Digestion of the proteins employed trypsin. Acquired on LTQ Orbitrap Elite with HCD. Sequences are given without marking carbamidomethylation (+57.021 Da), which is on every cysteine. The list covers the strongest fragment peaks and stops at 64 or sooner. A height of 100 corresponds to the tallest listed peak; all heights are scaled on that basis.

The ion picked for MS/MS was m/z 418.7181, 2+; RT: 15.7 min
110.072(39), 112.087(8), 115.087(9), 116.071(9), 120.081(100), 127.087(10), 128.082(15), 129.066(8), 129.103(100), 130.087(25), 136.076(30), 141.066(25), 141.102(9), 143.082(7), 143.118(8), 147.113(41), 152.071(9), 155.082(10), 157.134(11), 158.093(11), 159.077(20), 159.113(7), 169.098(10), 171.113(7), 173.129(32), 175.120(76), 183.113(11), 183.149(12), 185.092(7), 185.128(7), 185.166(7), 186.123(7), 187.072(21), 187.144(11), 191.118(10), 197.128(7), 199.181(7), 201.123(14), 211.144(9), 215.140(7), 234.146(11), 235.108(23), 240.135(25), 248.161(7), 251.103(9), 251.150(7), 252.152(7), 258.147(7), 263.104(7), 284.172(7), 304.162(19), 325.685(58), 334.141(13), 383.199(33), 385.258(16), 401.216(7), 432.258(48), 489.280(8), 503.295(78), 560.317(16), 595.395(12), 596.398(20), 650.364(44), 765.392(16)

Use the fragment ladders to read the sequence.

Since the precursor at m/z 418.7181 has charge 2+, its neutral mass is 835.422 Da.

y ions, from the C-terminus, starting at water plus a proton (19.018):
y1 175.120: +156.102 = R
y2 304.162: +129.042 = E
y3 432.258: +128.096 = K
y4 503.295: +71.037 = A
y5 650.364: +147.069 = F
y6 765.392: +115.028 = D
Mass difference, last y ion to MH+: 71.04 = A

Take a proton (1.007) as the start and read the b series from the N-terminus:
b ion 187.072: +186.065 = a gap (could be W, or A + D, or E + G, in either order)
b ion 334.141: +147.069 = F

For the matched peptide, ADFAKER, the calculated mass is 835.419 Da.

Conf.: confident
Fragment ions: imm F at 120.081; y4 at 503.295; y1 at 175.120; y5++ at 325.685; y3 at 432.258; y5 at 650.364; y6++ at 383.199; KE-H2O internal at 240.135; DF-CO internal at 235.108; b2 at 187.072; a2 at 159.077; y2 at 304.162; y6 at 765.392; b3 at 334.141; y1-NH3 at 158.093; imm R-NH3 at 112.087; DF internal at 263.104; KE internal at 258.147; y4++ at 252.152